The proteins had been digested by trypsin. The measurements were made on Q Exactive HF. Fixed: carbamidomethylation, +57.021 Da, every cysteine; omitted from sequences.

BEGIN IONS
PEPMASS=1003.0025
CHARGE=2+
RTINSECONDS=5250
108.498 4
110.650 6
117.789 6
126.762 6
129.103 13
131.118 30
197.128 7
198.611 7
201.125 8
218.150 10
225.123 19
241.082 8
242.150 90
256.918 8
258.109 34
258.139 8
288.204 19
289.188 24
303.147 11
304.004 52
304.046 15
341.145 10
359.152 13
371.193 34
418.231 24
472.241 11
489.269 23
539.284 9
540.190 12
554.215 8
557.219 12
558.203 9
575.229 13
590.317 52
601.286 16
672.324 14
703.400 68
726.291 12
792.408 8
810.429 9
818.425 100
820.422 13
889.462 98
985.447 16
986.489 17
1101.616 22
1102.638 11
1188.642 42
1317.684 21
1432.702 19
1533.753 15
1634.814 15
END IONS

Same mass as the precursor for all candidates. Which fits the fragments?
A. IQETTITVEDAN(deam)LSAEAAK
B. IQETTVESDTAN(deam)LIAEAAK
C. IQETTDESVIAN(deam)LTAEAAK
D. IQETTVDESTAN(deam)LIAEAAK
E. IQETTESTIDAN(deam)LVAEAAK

Option C, IQETTDESVIAN(deam)LTAEAAK.

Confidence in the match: 0.99
Peak annotations: y8 = 818.425, y9 = 889.462, b2 = 242.150, y7 = 703.400, y6 = 590.317, y12 = 1188.642, internal-QE = 258.109, b3 = 371.193, y4 = 418.231, y3 = 289.188, y5 = 489.269, y11 = 1101.616, y13 = 1317.684, b2-NH3 = 225.123, b9-H2O = 985.447, y16 = 1634.814, y15 = 1533.753, y1-H2O = 129.103, b4 = 472.241, y2 = 218.150, y2-NH3 = 201.125